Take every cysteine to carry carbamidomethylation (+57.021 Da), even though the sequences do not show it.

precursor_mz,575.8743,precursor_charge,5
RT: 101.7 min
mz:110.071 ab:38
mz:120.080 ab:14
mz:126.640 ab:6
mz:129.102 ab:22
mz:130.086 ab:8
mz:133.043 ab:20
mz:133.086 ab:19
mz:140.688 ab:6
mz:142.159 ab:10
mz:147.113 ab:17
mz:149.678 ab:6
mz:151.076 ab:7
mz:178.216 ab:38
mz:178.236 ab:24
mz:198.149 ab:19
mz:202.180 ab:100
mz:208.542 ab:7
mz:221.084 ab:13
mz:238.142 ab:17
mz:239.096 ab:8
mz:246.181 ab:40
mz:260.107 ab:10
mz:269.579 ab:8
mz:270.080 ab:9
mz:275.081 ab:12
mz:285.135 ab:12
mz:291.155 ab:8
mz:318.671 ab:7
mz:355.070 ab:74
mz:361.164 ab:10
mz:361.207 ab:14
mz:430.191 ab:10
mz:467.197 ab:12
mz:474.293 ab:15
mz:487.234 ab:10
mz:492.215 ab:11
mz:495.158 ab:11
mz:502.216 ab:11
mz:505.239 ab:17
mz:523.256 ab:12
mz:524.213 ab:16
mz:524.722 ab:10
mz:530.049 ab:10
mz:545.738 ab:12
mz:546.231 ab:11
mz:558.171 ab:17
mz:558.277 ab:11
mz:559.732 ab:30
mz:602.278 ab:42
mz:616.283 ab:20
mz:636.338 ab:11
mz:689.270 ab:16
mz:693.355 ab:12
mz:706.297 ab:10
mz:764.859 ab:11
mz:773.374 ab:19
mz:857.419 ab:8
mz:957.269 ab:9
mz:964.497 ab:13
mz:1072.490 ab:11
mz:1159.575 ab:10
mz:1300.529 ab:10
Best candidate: HFEQM[+15.9949]KDDAIVCNIGHFDVEIDVK
Confidence in the match: very strong
Calculated mass: 2874.3317 Da
Share of listed intensity explained: 36%
Backbone bonds with an ion: 13 of 23
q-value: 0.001
Measured neutral mass: 2874.335 Da
Ion assignments: y2+ 246.181, immonium H 110.071, b9++ 559.732, y1-H2O+ 129.102, immonium C(cam) 133.043, b10++ 616.283, y13++ 773.374, y1+ 147.113, b5+ 689.270, b8++ 524.213, y4+ 474.293, immonium F 120.080, y3+ 361.207, y8+ 964.497, b2+ 285.135, y12++ 693.355, y11++ 636.338, y13-NH3++ 764.859, int. KDDA 430.191, int. IVCN 487.234, y1-NH3+ 130.086

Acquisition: Peptides were generated by digestion with trypsin. Method used for fragmentation: HCD.